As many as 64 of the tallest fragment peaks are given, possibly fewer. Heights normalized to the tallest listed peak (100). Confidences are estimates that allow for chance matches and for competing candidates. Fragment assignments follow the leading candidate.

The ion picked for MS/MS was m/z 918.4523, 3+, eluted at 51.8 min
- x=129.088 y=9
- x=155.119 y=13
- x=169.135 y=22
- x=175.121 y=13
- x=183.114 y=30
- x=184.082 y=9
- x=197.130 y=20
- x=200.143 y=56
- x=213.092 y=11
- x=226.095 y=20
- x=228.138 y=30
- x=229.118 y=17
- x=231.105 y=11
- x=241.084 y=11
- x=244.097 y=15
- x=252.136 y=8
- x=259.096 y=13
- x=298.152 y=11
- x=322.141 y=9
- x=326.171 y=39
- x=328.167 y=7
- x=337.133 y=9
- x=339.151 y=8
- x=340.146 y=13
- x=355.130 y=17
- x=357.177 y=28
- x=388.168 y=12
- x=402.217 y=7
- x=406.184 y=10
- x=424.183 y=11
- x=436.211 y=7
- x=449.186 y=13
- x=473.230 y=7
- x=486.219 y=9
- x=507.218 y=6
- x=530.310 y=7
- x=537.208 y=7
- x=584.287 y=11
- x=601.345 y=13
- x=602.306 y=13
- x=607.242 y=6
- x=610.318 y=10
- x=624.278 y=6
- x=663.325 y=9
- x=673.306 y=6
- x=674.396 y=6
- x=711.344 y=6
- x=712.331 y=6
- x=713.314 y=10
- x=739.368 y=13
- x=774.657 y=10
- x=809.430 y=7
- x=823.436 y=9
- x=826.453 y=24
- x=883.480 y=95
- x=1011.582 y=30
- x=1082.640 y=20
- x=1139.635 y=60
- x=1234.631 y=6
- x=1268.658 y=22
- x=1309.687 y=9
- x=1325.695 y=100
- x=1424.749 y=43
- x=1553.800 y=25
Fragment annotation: 175.121 = y(1)+ | 530.310 = y(4)+ | 601.345 = y(5)+ | 826.453 = y(7)+ | 883.480 = y(8)+ | 1011.582 = y(9)+ | 1139.635 = y(11)+ | 1268.658 = y(12)+ | 1325.695 = y(13)+ | 1424.749 = y(14)+ | 1553.800 = y(15)+ | 228.138 = b(2)+ | 357.177 = b(3)+ | 486.219 = b(4)+ | 809.430 = y(7)-NH3+ | 340.146 = b(3)-NH3+ | 200.143 = a(2)+ | 169.135 = PV-CO internal | 197.130 = PV internal | 229.118 = VE internal | 241.084 = EE-H2O internal | 259.096 = EE internal | 326.171 = PVE internal
Likeliest peptide: NLEENQPVEFEVGEGAKGPQAQQVR (prob. 99%)
PTMs: none; Chemical formula: C117H185N35O42; Precursor mass error: -2.4 ppm; Backbone bonds with an ion: 14 of 24; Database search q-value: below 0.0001; Protein match: Probable cold shock protein A (Cgl0174, Q8NTX7); Protein positions: 41-65; Observed mass: 2752.335 Da; Order not fixed by the main ion series: N1-L2, N5-F10, G15-A16, P19-Q20, Q22-V24

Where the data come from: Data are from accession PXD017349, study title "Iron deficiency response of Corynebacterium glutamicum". The sample was taken from Corynebacterium glutamicum ATCC 13032. Sample details: strain: ATCC 13032; genotype: wild type; material: cells; medium: glucose minimal medium; time: late exponential phase; treatment: regular iron; dose: 36 µM iron. Proteins were proteolysed with trypsin. Acquisition instrument: TripleTOF 6600.